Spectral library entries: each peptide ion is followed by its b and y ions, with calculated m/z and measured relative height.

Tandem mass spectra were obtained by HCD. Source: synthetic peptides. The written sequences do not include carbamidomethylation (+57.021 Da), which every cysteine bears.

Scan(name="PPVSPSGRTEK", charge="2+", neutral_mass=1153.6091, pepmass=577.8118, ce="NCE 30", peaks=[(147.113, 0.467, "y_1"), (195.113, 0.117, "b_2"), (276.155, 0.042, "y_2"), (294.181, 0.207, "b_3"), (381.213, 0.227, "b_4"), (387.709, 0.107, "y_7^2+"), (431.225, 0.204, "y_8^2+"), (504.759, 0.169, "b_10^2+"), (529.285, 1.000, "y_10^2+"), (774.410, 0.528, "y_7"), (861.442, 0.641, "y_8"), (960.511, 0.321, "y_9"), (1008.511, 0.126, "b_10"), (1057.564, 0.400, "y_10")])

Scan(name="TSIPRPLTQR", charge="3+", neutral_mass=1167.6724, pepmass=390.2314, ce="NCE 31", peaks=[(175.119, 0.095, "y_1"), (189.087, 0.090, "b_2"), (303.178, 0.012, "y_2"), (307.685, 0.017, "y_5^2+"), (385.735, 0.031, "y_6^2+"), (404.225, 0.022, "y_3"), (434.262, 1.000, "y_7^2+"), (490.804, 0.368, "y_8^2+"), (517.309, 0.013, "y_4"), (534.320, 0.515, "y_9^2+"), (555.325, 0.003, "b_5"), (614.362, 0.287, "y_5"), (765.462, 0.002, "b_7"), (866.509, 0.002, "b_8"), (867.516, 0.002, "y_7")])

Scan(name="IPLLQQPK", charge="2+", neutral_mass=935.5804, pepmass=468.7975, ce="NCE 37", peaks=[(147.113, 0.125, "y_1"), (211.144, 0.685, "b_2"), (244.166, 0.650, "y_2"), (307.187, 0.011, "y_5^2+"), (324.228, 0.170, "b_3"), (363.729, 0.011, "y_6^2+"), (372.224, 0.142, "y_3"), (412.255, 0.478, "y_7^2+"), (500.283, 0.236, "y_4"), (613.367, 1.000, "y_5"), (726.451, 0.855, "y_6"), (823.504, 0.267, "y_7")])